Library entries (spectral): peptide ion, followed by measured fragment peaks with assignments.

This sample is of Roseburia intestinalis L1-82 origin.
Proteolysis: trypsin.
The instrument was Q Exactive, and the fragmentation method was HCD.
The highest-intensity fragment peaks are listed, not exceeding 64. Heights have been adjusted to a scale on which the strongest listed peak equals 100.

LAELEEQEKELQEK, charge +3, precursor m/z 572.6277
120.081 7
129.066 6
129.102 39 y1-H2O+
130.086 13 y1-NH3+
136.076 13
143.118 7
147.113 29 y1+
155.081 6
157.133 100 a2+
171.113 5
173.092 14 int AE-CO
175.119 7
185.128 82 b2+
197.129 21
201.087 30 int AE
215.139 40 int EL-CO
225.123 14 int EL-H2O
240.098 10 int EQ-H2O
240.134 14
241.082 13 int EE-H2O
243.134 32 int EL
258.108 16 int EQ
258.145 25 y2-H2O+
259.092 11 int EE
276.155 22 y2+
314.171 22 b3+
347.229 6
354.166 12 int ELE-H2O
369.141 7 int EEQ-H2O
372.175 11 int ELE
386.203 12 y3-H2O+
387.151 5 int EEQ
387.187 13 y3-NH3+
402.177 5
404.213 12 y3+
500.232 5 int LEEQ
501.244 5
507.266 5 y8-H2O++
507.760 7 y8-NH3++
516.272 5 y8++
517.298 18 y4+
580.794 18 y9++
585.280 7
627.800 5
628.329 5 y5-H2O+
636.308 13 y10-H2O++
645.317 27 y10++
646.344 19 y5+
693.346 5 y11-NH3++
701.856 38 y11++
757.373 26 y12-H2O++
766.378 50 y12++
774.435 19 y6+
784.386 5
801.896 42 y13++
802.398 49 y13++ iso1
868.407 5
886.418 5
903.476 18 y7+
997.453 6
1014.513 7 y8-NH3+
1031.538 12 y8+
1160.581 18 y9+
1289.624 14 y10+
Confidence in the match: 0.99

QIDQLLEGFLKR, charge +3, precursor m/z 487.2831
101.071 20 a1+
102.055 21 imm. E
104.053 8
120.081 82 imm. F
129.066 36
129.102 31
130.086 12
133.061 34
136.076 20
147.113 22
158.092 7 y1-NH3+
169.134 9
175.119 53 y1+
177.102 6
183.149 10
187.144 7
196.144 18
197.128 100
199.180 21 int LL-CO
211.144 7
214.155 36 a2+
215.139 12 int LE-CO
224.139 9 b2-H2O+
225.123 16 b2-NH3+
226.082 9
227.066 8
227.175 10 int LL
243.134 12 int LE
244.092 61 int DQ
260.197 7
262.118 9
282.186 6 y4++
289.162 9
303.213 15 y2+
310.697 23 y5++
312.155 11
339.165 11 b3-H2O+
340.150 20 b3-NH3+
357.176 26 b3+
357.249 30
366.213 23 y6-H2O++
375.219 10 y6++
388.230 12
406.106 5
416.297 21 y3+
431.761 23 y7++
456.318 10
467.224 37 b4-H2O+
475.128 6
481.277 8 precursor-H2O+++
481.612 8 precursor-H2O+++ iso1
485.234 5 b4+
543.326 6 y9-H2O++
543.820 17 y9-NH3++
563.367 10 y4+
570.361 6
580.308 31 b5-H2O+
609.847 9 y10++
620.387 69 y5+
693.392 6 b6-H2O+
731.418 10 y6-H2O+
749.429 80 y6+
862.513 33 y7+
975.598 12 y8+
Confidence in the match: 0.99